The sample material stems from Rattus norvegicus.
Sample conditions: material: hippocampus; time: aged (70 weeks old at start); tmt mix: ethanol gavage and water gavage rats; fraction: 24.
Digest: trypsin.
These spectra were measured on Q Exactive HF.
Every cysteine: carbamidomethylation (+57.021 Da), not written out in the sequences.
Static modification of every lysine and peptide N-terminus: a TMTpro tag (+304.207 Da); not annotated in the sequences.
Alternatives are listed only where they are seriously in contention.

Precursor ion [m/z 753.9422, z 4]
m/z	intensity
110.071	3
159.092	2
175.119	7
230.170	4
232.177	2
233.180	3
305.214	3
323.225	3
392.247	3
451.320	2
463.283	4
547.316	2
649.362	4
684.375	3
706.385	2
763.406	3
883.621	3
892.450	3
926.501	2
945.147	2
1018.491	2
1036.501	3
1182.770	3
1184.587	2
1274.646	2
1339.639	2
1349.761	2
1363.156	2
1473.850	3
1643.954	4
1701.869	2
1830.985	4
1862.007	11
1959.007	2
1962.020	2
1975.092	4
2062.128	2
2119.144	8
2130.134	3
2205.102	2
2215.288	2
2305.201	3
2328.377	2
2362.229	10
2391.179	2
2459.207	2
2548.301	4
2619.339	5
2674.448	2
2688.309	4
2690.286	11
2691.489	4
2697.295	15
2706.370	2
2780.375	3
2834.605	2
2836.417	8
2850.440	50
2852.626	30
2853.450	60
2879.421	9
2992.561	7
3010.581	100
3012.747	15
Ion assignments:
  451.32 y1
  883.62 y2
  1182.77 y5
  547.32 b2
  684.38 b3
  926.50 b5
  1184.59 b7
  1830.99 b10
  2130.13 b13
  3012.75 precursor
  110.07 Imm-H
  305.21 tag ion
Leading candidate: NQHLEEEVKDLADKK
Confidence in the match: 0.90
Elemental formula: C108[13C]28H226N26[15N]8O40
Monoisotopic mass: 3011.7398 Da
Precursor error: -0.0 ppm
Intensity explained: 10%
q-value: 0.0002
Protein: Serine/threonine-protein kinase MRCK alpha (Cdc42bpa, O54874)
Taxon: Rattus norvegicus
Stretches of unproven order: N1-Q2, L4-E5, V8-D10, L11-D13